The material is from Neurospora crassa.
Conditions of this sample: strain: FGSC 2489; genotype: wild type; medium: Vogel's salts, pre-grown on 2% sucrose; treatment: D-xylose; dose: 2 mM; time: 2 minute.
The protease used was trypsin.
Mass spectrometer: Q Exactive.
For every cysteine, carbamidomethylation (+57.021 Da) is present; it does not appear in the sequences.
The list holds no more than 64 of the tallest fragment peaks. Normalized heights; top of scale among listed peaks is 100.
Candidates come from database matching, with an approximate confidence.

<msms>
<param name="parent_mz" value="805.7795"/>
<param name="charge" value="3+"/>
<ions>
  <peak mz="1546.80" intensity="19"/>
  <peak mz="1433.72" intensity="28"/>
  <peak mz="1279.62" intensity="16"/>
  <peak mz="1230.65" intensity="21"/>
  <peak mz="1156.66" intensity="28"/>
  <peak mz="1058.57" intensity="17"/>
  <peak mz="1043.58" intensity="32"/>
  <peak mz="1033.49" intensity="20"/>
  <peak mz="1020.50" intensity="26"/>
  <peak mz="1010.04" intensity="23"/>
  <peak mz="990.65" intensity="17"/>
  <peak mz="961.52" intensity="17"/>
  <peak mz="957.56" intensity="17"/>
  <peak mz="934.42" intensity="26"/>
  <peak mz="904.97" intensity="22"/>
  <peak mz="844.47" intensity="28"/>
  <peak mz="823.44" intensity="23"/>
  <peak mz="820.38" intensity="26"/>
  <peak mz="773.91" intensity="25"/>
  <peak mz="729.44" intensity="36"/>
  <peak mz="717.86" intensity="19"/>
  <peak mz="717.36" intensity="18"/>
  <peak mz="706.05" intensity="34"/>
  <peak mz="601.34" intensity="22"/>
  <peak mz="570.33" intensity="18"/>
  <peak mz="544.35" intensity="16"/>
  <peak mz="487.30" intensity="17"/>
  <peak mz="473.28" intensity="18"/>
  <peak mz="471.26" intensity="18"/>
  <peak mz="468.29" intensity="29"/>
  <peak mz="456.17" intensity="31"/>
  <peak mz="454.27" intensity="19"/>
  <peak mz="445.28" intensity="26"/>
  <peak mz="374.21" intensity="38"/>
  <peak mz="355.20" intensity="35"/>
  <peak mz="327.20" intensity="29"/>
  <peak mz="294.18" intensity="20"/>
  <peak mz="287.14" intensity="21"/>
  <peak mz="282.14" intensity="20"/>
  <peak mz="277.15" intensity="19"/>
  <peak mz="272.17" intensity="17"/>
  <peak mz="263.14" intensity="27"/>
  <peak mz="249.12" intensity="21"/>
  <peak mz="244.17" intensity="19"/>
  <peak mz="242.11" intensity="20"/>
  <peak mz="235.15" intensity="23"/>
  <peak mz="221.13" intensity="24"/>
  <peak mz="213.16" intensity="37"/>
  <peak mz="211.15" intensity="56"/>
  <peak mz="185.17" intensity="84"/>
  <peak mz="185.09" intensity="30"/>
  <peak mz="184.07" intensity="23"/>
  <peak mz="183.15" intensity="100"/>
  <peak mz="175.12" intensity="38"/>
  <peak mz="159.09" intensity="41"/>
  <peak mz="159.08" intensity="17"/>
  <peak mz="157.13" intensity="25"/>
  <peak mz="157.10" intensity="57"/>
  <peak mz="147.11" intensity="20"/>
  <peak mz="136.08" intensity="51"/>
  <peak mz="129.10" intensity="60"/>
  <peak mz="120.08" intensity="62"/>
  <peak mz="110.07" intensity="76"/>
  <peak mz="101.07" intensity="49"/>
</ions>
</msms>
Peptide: LVSPPLYVLTNTCLDKNAGIAR
Confidence in the match: 90%
Other contenders: n/a
Modifications: only the fixed ones
Mass error: +7.2 ppm
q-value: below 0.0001
Interpreted peaks: imm Y at 136.08; y(1) at 175.12; a(2) at 185.17; b(2) at 213.16; int. SPP at 282.14; int. PLY at 374.21; int. PPLY at 471.26; int. PLYV at 473.28; y(5) at 487.30; int. PPLYV at 570.33; y(6) at 601.34; y(19)+++ at 706.05; y(13)++ at 717.36; y(13)++ M+1 at 717.86; y(7) at 729.44; y(14)++ at 773.91; y(15)++ at 823.44; y(8) at 844.47; y(16)++ at 904.97; y(9) at 957.56; y(17)++ at 961.52; y(18)++ at 1010.04; y(19)++ at 1058.57; y(13) at 1433.72; y(14) at 1546.80